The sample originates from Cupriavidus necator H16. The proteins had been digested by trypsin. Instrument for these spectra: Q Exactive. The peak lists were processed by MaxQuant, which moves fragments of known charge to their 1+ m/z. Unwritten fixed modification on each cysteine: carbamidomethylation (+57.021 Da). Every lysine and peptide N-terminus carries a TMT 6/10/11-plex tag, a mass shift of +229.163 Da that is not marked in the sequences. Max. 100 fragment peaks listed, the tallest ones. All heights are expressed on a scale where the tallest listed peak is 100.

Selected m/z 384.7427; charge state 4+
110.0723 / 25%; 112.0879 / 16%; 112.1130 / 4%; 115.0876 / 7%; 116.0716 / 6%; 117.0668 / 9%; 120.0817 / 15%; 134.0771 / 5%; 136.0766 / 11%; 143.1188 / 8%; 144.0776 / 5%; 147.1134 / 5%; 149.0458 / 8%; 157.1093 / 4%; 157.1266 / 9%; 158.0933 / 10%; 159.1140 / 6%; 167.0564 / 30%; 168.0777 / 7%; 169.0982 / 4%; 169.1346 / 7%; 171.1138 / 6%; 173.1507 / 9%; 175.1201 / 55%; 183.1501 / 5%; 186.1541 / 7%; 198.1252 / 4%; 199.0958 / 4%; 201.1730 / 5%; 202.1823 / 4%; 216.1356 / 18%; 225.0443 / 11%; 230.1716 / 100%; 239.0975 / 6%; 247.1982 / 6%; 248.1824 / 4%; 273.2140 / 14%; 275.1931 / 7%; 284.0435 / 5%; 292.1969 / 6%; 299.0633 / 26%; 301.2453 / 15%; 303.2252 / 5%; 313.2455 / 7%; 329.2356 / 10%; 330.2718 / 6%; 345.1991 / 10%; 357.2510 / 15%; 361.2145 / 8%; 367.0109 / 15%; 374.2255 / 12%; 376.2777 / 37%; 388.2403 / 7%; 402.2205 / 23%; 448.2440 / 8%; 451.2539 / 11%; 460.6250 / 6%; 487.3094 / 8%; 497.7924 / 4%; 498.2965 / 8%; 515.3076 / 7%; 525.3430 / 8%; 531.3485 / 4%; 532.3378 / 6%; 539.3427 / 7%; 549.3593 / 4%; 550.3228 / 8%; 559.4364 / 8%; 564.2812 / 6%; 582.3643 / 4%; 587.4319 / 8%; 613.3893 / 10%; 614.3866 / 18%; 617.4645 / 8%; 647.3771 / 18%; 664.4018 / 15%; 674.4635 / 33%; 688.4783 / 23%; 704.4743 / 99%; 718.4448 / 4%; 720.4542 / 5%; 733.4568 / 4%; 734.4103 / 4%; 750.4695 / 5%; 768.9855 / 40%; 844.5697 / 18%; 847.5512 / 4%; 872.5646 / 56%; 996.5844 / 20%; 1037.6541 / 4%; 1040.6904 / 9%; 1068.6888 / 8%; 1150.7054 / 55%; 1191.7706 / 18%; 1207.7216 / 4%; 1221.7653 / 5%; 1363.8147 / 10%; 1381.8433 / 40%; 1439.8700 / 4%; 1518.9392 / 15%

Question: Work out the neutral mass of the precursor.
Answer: A neutral mass of 1534.942 Da follows from (m/z − 1.00728) × 4.

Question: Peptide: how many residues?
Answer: The peptide has 9 residues.

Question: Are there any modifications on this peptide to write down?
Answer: No modifications to list.

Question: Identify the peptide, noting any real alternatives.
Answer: DGLKPVHRR 99%

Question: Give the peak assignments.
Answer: tag ion at 230.1716, b4 at 872.5646, y1 at 175.1201, Imm-H at 110.0723, b2 at 402.2205, a4 at 844.5697, y8 at 1191.7706, y5-NH3 at 647.3771, Imm-R-NH3 at 112.0879, y5 at 664.4018, a2 at 374.2255, y3-NH3 at 451.2539, b1 at 345.1991, y1-NH3 at 158.0933, a6 at 1040.6904, a3 at 487.3094, b6 at 1068.6888, y4-NH3 at 550.3228, b3 at 515.3076, y1-H2O at 157.1093

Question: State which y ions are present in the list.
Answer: y1, y5 and y8.